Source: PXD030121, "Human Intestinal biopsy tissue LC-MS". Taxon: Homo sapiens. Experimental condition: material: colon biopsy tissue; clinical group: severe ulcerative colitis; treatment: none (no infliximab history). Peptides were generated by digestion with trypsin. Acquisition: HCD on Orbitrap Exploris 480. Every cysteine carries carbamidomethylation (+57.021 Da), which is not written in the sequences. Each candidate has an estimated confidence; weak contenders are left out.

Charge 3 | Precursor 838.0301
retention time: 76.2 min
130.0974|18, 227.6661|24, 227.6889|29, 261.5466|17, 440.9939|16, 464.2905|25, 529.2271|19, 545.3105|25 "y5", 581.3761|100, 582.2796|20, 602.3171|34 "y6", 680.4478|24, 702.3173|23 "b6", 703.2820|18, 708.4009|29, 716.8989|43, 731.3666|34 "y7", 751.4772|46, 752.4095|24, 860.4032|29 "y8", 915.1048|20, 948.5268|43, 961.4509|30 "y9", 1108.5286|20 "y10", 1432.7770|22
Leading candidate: DTGEWLGAWNNCFTEEGPSSVR
Estimated probability: 0.90
Next best: n/a
PTMs: only the fixed ones
Calculated mass: 2511.0761 Da
Error: -3.0 ppm
Explained intensity: 27%
Organism: Homo sapiens